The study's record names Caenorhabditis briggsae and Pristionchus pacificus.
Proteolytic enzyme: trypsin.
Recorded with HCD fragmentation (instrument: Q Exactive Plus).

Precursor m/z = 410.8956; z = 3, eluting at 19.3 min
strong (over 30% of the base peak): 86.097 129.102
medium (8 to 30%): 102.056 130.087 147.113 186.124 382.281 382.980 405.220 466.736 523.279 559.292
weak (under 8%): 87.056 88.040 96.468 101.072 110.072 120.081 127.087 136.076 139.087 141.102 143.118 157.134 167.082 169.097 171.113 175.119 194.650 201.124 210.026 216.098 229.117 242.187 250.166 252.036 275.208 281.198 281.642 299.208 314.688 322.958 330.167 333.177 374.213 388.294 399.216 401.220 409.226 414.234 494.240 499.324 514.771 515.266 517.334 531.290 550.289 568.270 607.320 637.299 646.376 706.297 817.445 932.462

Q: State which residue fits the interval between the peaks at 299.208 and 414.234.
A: Subtraction gives 115.026, which matches the residue mass of aspartate (D) (115.027).

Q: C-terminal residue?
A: Lysine, i.e. K.

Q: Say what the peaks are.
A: 147.113 y1 +K | 275.208 y2 +K | 388.294 y3 +L | 194.650 y3++ | 517.334 y4 +E | 646.376 y5 +E | 817.445 y7 +GN | 409.226 y7++ | 932.462 y8 +D | 466.736 y8++ | 523.279 y9++ +L | 186.124 b2 +GK | 299.208 b3 +L | 414.234 b4 +D | 129.102 y1-H2O | 130.087 y1-NH3 | 499.324 y4-H2O | 250.166 y4-H2O++ | 314.688 y5-H2O++ | 514.771 y9-NH3++ | 169.097 b2-NH3 | 281.198 b3-H2O | 141.102 b3-H2O++ | 568.270 b6-NH3 | 405.220 precursor-NH3+++ | 201.124 int LD-CO | 229.117 int LD | 242.187 int KL | 86.097 imm. L/I | 87.056 imm. N | 88.040 imm. D | 102.056 imm. E

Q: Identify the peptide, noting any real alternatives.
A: GKLDGNEELKK (prob. 99%)

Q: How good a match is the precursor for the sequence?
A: The calculated value is m/z 410.8945, and the resulting error is +2.8 ppm.